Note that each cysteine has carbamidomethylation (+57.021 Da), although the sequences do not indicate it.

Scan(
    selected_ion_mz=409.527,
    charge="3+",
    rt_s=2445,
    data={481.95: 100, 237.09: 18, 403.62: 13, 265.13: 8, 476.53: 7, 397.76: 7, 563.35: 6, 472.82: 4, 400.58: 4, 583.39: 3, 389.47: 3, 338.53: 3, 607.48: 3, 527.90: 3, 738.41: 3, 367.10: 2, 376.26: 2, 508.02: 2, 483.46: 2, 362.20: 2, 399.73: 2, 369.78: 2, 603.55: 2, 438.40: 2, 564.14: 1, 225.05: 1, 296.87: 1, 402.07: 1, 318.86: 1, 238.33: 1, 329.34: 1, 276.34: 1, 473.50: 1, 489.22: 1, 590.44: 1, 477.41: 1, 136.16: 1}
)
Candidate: TYSHMMSLTR
Estimated confidence: 99%
Elemental formula: C51H83N15O16S2
Intensity explained: 72%
Cleavages seen: 5 of 9
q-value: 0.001
Neutral mass: 1225.559 Da
Peptide ends: one end was not made by the enzyme
Peak labels: a2 (237.09), b2 (265.13), y3 (389.47), precursor-18^3 (403.62), y8-18^2 (472.82), y8^2 (481.95), y9^2 (563.35), y5 (607.48), y6 (738.41)

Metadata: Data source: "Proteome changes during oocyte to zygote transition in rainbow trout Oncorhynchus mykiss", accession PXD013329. The biological material was derived from Oncorhynchus mykiss. Conditions of this sample: material: egg; extract: 1% SDS lysate, in-gel trypsin digest. Peptides were produced with trypsin as the protease. Data were collected with CID fragmentation on LTQ Orbitrap Elite. Fragment masses are of low resolution, good to about 0.5 m/z.